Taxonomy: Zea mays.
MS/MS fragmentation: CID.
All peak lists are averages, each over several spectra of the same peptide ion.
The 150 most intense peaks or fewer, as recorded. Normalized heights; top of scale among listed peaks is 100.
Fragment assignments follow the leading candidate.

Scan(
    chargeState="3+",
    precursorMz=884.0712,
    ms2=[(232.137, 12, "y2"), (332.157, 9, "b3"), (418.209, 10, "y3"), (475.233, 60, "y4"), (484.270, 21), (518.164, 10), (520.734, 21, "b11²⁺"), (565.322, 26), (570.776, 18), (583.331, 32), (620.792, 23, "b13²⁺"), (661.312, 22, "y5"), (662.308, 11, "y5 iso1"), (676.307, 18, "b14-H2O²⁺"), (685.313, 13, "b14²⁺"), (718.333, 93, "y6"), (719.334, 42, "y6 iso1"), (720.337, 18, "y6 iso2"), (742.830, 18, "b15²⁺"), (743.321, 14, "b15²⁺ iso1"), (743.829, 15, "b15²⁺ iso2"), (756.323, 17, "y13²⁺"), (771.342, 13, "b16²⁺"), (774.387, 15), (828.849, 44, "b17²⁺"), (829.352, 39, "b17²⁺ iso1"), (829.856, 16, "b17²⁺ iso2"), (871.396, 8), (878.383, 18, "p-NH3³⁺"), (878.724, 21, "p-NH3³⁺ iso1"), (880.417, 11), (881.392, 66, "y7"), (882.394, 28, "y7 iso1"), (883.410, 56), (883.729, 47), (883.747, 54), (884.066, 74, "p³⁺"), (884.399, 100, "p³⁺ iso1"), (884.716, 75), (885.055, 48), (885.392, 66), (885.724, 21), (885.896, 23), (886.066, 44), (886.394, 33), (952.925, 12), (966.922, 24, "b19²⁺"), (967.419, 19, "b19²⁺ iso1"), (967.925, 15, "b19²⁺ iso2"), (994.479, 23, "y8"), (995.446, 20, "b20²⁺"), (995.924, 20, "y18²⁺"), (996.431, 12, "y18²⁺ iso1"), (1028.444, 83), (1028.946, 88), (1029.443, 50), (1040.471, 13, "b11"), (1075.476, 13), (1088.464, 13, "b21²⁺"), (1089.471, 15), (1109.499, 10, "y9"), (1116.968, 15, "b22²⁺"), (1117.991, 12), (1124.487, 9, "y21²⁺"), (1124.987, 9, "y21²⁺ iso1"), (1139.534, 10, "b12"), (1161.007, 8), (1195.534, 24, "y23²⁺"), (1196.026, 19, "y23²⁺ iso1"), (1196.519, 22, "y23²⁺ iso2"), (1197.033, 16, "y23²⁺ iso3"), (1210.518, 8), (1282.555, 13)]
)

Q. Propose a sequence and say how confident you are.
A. M[+15.9949]IAAGAEHTAAVTEDGDLYGWGWGR
Posterior probability: 0.99